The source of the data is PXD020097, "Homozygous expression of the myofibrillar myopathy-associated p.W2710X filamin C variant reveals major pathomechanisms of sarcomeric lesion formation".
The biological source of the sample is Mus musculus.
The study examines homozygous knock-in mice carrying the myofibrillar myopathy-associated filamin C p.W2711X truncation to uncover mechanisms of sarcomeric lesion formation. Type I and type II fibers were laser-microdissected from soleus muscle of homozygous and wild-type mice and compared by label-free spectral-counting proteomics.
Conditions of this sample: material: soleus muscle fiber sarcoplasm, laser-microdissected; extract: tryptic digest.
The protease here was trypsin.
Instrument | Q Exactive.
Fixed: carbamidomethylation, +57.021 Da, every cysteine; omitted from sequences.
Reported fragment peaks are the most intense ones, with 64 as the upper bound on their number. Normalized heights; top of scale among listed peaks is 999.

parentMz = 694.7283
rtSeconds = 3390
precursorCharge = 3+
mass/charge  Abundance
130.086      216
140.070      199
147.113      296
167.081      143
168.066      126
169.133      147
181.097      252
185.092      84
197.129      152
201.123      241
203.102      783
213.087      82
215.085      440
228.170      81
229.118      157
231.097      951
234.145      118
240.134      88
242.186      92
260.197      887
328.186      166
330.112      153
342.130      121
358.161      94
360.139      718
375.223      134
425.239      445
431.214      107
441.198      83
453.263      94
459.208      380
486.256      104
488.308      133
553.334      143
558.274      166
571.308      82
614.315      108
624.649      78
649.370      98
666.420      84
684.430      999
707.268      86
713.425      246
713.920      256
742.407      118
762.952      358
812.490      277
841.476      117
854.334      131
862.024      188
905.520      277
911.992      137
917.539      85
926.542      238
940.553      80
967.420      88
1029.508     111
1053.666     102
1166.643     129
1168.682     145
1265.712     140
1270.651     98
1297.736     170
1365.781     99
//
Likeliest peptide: TEEVVVKEDLQKPVLDLK 99%
Modified residues: none
Elemental formula: C93H160N22O31
Calculated mass: 2081.1620 Da
Error: +0.5 ppm
Share of listed intensity explained: 74%
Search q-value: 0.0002
Source protein: Titin (Ttn, A2ASS6)
Protein positions: 19978-19995
Protein's organism: Mus musculus
Order not fixed by the main ion series: T1-E2, L10-Q11, P13-V14
Peak assignments:
- 130.086: y1-NH3+
- 147.113: y1+
- 169.133: int PV-CO
- 197.129: int PV
- 201.123: int EV-CO
- 203.102: a2+
- 213.087: b2-H2O+
- 228.170: int VK
- 229.118: int EV
- 231.097: b2+
- 242.186: y2-H2O+
- 260.197: y2+
- 328.186: int EVV
- 342.130: b3-H2O+
- 358.161: int EEV
- 360.139: b3+
- 375.223: y3+
- 425.239: int PVLD
- 431.214: a4+
- 441.198: b4-H2O+
- 459.208: b4+
- 486.256: int KEDL
- 488.308: y4+
- 558.274: b5+
- 649.370: y11++
- 666.420: y6-H2O+
- 684.430: y6+
- 713.425: y12++
- 762.952: y13++
- 812.490: y14++
- 862.024: y15++
- 911.992: b16++
- 917.539: y16-H2O++
- 926.542: y16++
- 1029.508: b9+
- 1053.666: y9+
- 1168.682: y10+
- 1270.651: b11+
- 1297.736: y11+